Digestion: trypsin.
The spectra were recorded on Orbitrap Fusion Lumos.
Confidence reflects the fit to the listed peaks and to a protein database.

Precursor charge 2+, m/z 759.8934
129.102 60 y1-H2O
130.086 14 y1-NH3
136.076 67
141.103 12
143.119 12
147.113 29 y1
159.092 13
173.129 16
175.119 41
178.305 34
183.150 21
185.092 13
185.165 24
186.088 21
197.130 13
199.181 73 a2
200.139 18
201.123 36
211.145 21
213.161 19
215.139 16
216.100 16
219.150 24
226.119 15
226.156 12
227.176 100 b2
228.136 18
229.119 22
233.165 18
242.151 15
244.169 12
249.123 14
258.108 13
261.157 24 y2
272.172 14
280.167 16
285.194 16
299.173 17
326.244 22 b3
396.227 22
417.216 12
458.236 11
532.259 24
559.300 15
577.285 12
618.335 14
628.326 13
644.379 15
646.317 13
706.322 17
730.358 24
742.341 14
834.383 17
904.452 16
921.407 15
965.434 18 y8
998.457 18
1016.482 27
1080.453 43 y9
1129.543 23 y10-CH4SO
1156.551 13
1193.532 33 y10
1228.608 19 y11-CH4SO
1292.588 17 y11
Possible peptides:
1. ILVLDEADEM(+15.99)LNK (prob. 0.99)
PTMs: oxidation on M10
Formula: C65H111N15O24S
Theoretical neutral mass: 1517.7647 Da
Error: +5.0 ppm
Explained intensity: 33%
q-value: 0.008
Measured neutral mass: 1517.772 Da
Order not fixed by the main ion series: E6-L11